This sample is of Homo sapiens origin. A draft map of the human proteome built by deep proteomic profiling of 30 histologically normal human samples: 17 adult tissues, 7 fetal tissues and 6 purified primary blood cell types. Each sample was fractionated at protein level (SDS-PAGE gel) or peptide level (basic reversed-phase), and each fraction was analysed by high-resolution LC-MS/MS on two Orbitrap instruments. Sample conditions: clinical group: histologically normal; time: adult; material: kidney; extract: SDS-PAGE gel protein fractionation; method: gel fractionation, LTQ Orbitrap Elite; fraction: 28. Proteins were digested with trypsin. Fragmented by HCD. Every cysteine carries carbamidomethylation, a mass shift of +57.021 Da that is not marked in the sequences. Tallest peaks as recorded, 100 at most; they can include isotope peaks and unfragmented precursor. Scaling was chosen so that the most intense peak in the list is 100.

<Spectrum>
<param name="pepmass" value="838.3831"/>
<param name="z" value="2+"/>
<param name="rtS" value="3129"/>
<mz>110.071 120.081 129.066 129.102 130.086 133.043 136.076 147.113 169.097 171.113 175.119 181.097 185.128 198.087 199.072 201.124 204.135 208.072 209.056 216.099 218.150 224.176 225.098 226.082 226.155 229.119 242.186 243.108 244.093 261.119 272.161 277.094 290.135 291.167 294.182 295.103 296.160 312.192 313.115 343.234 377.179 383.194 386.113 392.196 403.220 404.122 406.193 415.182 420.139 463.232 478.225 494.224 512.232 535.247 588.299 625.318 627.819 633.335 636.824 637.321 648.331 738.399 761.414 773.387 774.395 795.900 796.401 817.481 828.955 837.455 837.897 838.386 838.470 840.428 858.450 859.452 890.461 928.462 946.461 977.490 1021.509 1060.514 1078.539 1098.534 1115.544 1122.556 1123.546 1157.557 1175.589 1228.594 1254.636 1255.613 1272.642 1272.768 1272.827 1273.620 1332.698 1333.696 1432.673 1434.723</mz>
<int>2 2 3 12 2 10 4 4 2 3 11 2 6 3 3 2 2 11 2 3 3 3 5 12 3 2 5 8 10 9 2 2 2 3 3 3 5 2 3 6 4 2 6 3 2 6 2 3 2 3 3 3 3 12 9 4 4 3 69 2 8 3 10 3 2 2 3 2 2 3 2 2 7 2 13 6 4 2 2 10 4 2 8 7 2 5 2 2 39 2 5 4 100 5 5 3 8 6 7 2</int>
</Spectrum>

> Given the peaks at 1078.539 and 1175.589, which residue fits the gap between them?
The difference is 97.050, which corresponds to proline (P), residue mass 97.053.

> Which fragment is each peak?
129.07 [a1] | 133.04 [imm. C(cam)] | 171.11 [LG internal] | 175.12 [y1] | 216.10 [a2] | 226.08 [b2-18] | 244.09 [b2] | 272.16 [LGT internal] | 296.16 [PPT internal] | 377.18 [y3] | 383.19 [PPTS internal] | 386.11 [b3-18] | 404.12 [b3] | 415.18 [PTSE internal] | 478.23 [y4] | 512.23 [PPTSE internal] | 535.25 [y5] | 588.30 [y11^2+] | 625.32 [PPTSEL internal] | 627.82 [y12-18^2+] | 636.82 [y12^2+] | 637.32 [y12^2+ iso1] | 648.33 [y6] | 761.41 [y7] | 838.39 [parent^2+] | 890.46 [y8] | 977.49 [y9] | 1078.54 [y10] | 1175.59 [y11] | 1254.64 [y12-18] | 1255.61 [y12-17] | 1272.64 [y12] | 1432.67 [y13]

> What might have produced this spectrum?
(+42.01)-NSCPPTSELLGTSDR (confidence 0.99)